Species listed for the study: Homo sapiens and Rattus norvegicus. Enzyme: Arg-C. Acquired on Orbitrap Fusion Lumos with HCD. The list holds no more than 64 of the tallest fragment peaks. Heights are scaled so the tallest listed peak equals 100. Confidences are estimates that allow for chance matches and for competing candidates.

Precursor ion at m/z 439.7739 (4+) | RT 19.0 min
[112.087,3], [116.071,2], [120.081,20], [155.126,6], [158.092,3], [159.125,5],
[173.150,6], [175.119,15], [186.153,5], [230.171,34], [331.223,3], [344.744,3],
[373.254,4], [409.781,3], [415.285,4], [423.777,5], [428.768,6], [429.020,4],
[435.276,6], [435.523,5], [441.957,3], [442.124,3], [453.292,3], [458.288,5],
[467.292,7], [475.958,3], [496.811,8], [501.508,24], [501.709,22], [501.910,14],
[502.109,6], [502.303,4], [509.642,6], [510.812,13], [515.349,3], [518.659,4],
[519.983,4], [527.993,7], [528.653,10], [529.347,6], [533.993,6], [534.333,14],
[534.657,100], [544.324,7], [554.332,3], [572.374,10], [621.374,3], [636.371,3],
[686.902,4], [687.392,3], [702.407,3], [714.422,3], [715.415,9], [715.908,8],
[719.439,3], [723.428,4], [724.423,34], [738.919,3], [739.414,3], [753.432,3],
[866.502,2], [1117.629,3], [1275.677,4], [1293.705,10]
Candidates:
1) (+229.16)-TK(+229.16)GTSSFGK(+229.16)R [secure]
Error: +3.0 ppm; Bond coverage: 7 of 9; Order not shown by the fragments: F7-K9
Assigned peaks:
cleaved tag	230.171
F immonium	120.081
y(1)	175.119
b(6)(2+)	510.812
y(3)-17	572.374
b(9)(3+)	527.993
b(5)(2+)	467.292
p-18(4+)	435.276
p-17(4+)	435.523
b(4)(2+)	423.777
b(5)-18(2+)	458.288
b(6)-17(2+)	502.303
b(3)(2+)	373.254
b(1)	331.223
y(1)-17	158.092
y(4)-17	719.439
y(9)(3+)	475.958
R-17 immonium	112.087
y(2)-17	515.349
b(2)(2+)	344.744